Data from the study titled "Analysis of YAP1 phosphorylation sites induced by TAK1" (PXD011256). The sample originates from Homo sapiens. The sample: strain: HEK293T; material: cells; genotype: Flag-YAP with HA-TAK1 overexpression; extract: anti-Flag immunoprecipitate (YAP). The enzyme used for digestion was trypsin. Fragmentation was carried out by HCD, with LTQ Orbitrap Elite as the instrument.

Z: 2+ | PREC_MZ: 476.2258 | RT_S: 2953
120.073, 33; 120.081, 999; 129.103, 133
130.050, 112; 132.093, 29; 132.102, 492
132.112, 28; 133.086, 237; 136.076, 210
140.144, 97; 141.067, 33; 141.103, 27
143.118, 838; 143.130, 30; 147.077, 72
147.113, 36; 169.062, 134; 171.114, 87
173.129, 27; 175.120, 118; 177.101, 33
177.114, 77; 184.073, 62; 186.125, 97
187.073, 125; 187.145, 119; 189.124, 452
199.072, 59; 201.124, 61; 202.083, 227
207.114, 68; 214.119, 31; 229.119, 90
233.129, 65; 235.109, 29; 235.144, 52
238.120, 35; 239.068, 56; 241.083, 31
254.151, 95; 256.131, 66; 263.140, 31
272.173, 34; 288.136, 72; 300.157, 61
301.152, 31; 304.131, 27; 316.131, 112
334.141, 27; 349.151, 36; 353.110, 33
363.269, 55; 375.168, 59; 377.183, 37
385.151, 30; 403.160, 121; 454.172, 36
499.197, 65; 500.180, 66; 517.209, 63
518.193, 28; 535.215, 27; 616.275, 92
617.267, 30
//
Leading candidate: EGFSNVEGI (0.98)
Modifications: none
Precursor mass error: +2.6 ppm
Cleavages seen: 5 of 8
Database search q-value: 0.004
Measured neutral mass: 950.437 Da
Stretches of unproven order: E1-G2, S4-N5, V6-E7
Annotation: {"120.081": "immonium F", "132.102": "y_1", "169.062": "b_2-H2O", "171.114": "y_2-H2O", "184.073": "internal-SN-H2O", "186.125": "internal-NV-CO", "187.073": "b_2", "189.124": "y_2", "201.124": "internal-VE-CO", "202.083": "internal-SN", "207.114": "internal-FS-CO", "214.119": "internal-NV", "229.119": "internal-VE", "235.109": "internal-FS", "300.157": "y_3-H2O", "301.152": "internal-SNV", "316.131": "b_3-H2O", "334.141": "b_3", "349.151": "internal-FSN", "403.160": "b_4-H2O", "517.209": "b_5-H2O", "518.193": "b_5-NH3", "535.215": "b_5", "616.275": "b_6-H2O"}